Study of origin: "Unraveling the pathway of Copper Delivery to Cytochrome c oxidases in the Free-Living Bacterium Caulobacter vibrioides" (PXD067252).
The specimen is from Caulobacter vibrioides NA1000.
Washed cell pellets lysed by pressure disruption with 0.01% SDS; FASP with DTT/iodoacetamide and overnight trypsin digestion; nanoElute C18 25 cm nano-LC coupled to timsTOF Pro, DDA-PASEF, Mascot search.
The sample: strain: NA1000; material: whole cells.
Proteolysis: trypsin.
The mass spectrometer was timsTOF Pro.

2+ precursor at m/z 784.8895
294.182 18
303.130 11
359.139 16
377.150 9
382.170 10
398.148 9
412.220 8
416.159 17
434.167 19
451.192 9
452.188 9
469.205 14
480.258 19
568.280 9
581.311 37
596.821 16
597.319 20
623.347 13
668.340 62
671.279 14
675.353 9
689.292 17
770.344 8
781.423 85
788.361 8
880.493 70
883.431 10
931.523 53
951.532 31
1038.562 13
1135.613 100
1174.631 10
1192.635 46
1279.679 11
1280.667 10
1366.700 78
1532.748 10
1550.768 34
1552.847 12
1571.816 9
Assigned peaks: 294.182 = y2, 359.139 = b4-H2O, 377.150 = b4, 416.159 = b5-H2O, 434.167 = b5, 480.258 = y3, 581.311 = y4, 596.821 = y11++, 597.319 = y11++ isotope, 668.340 = y5, 671.279 = b8-H2O, 689.292 = b8, 770.344 = b9-H2O, 781.423 = y6, 788.361 = b9, 880.493 = y7, 883.431 = b10-H2O, 951.532 = y8, 1038.562 = y9, 1135.613 = y10, 1174.631 = y11-H2O, 1192.635 = y11, 1279.679 = y12, 1366.700 = y13
Rank 1: AMSSGPSAVLSTWFK [secure]
Modified residues: none
Formula: C71H109N17O21S
Calculated monoisotopic mass: 1567.7705 Da
Mass error: -3.8 ppm
Share of listed intensity explained: 76%
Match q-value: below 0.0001
Protein match: 3-oxoacyl-[acyl-carrier-protein] synthase 1 (CCNA_03835, A0A0H3CCM3)
Species: Caulobacter vibrioides
Observed mass: 1567.764 Da